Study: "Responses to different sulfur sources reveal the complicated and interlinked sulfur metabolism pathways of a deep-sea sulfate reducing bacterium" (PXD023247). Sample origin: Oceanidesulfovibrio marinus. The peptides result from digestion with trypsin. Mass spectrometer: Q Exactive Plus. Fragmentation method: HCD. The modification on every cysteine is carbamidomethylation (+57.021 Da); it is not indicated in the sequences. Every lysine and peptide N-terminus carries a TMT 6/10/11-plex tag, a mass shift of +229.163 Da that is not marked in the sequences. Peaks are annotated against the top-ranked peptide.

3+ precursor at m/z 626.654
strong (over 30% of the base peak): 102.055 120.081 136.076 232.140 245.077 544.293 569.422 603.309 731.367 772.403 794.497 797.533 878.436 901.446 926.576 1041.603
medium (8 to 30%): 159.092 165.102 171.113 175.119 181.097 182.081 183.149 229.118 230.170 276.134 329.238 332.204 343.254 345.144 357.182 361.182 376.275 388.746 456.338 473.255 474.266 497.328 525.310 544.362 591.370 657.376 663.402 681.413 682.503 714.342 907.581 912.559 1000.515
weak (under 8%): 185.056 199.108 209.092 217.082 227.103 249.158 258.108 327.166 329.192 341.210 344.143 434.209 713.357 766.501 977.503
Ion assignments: 102.055 imm. E | 120.081 imm. F | 175.119 y1 | 181.097 y3++ | 230.170 cleaved tag | 232.140 y2 | 344.143 internal-DEV | 357.182 y6-H2O++ | 361.182 y3 | 473.255 b2 | 474.266 y4 | 544.293 b3 | 603.309 y5 | 657.376 b4 | 713.357 y6-H2O | 714.342 y6-NH3 | 731.367 y6 | 772.403 b5 | 878.436 y7 | 901.446 b6 | 977.503 y8 | 1000.515 b7
Match: DQAIDEVFQELEGR (0.99)
Formula: C78[13C]4H129N20[15N]O29
Monoisotopic mass: 1876.9370 Da
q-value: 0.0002
Neutral mass: 1876.940 Da
Stretches of unproven order: D1-Q2